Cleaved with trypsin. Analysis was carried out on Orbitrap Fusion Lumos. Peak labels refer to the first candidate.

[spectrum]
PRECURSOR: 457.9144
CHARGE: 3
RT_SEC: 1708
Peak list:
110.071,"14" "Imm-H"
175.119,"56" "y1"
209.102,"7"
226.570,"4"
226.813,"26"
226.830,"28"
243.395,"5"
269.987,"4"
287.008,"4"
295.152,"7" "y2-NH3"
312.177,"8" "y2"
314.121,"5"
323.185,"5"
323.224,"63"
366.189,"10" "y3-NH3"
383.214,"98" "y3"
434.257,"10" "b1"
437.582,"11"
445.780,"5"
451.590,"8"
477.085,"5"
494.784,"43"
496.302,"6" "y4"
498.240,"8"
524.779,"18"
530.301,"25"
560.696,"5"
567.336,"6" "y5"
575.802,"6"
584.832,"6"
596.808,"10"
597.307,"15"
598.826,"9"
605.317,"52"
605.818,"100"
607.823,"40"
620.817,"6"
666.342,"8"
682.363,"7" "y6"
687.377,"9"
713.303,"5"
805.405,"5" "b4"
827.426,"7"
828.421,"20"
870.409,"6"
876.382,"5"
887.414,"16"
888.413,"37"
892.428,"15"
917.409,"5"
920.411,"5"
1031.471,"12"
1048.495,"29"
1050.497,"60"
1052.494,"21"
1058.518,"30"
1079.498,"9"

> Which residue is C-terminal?
Arginine, symbol R.

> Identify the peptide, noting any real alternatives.
[TMTpro]-EQQDALAHR
Estimated confidence: 99%